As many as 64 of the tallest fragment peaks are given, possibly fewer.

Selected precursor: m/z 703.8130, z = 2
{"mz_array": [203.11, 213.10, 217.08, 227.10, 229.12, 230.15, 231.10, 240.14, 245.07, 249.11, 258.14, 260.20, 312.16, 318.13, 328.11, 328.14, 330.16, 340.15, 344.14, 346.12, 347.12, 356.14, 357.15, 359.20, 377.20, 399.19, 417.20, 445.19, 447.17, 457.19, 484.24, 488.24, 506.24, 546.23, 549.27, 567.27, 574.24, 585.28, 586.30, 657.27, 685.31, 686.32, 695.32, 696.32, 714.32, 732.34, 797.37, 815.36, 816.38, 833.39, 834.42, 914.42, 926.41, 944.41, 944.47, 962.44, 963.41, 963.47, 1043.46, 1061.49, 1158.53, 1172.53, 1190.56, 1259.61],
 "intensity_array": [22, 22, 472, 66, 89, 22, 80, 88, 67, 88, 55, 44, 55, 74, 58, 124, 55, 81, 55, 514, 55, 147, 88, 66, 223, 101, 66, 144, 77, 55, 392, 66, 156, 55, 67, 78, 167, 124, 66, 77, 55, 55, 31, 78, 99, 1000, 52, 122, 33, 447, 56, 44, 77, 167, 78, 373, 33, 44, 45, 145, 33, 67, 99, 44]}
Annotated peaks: y2+ (249.11) | y3+ (377.20) | y4+ (506.24) | y6+ (732.34) | y7+ (833.39) | y7++ (417.20) | y8+ (962.44) | y9+ (1061.49) | y10+ (1190.56) | b2+ (217.08) | b3+ (346.12) | b4+ (445.19) | b5+ (574.24) | b10+ (1158.53) | y2-H2O+ (231.10) | y3-H2O+ (359.20) | y4-H2O+ (488.24) | y7-NH3+ (816.38) | y8-H2O+ (944.41) | y10-H2O+ (1172.53) | b3-H2O+ (328.11) | b6-H2O+ (657.27) | a3+ (318.13) | int(EV) (229.12) | int(KT) (230.15) | int(EK) (258.14) | int(PEE) (356.14) | int(ETPE) (457.19) | int(PEEK) (484.24)
ID: TDEVETPEEKTE (99%)
Error: +1.3 ppm; Matched intensity: 70%; Cleavages seen: 8 of 11; Species: Oncorhynchus mykiss; Residues whose order the peaks leave open: T1-D2, P7-E8, T11-E12

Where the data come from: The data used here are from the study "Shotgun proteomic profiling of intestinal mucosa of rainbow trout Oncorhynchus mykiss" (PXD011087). Derived from Oncorhynchus mykiss. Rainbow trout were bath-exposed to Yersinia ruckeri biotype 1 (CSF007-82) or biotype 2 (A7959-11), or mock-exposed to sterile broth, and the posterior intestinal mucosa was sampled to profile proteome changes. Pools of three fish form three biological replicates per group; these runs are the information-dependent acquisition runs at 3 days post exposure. Conditions of this sample: material: posterior intestinal mucosa; treatment: Yersinia ruckeri biotype 2 (A7959-11) bath exposure; time: 3 days post exposure; extract: FASP tryptic digest. Digest: trypsin. Measurements were performed with TripleTOF 5600 as the instrument.